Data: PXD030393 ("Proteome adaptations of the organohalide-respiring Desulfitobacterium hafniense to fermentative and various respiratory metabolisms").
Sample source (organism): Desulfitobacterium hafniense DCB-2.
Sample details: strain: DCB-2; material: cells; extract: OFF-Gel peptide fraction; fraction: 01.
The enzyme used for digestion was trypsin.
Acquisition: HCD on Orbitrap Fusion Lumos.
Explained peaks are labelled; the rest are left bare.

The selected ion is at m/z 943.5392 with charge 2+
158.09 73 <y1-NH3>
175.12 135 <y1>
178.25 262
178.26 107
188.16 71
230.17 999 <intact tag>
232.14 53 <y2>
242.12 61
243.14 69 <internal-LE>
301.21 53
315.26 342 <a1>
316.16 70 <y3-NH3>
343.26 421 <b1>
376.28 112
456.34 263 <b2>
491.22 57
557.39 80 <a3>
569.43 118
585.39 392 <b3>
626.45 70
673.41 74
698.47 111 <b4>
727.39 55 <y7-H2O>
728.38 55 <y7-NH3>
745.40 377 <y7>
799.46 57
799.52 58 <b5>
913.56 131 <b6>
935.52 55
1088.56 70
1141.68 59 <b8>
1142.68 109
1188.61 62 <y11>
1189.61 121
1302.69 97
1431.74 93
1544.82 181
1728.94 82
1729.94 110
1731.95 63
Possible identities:
  (tmt)-ILEITNIDQNGITGR, probability 99%
Modified residues: a TMT 6/10/11-plex tag on the N-terminus | Formula: C78[13C]4H141N22[15N]O27 | Theoretical neutral mass: 1885.0472 Da | Precursor mass error: +8.8 ppm | Matched intensity: 65% | Cleavages seen: 9 of 14 | Protein match: Uncharacterized protein (Dhaf_2923, B8FYM3) | Residues: 319-333 | Neutral mass: 1885.064 Da | Order not shown by the fragments: I7-D8, Q9-T13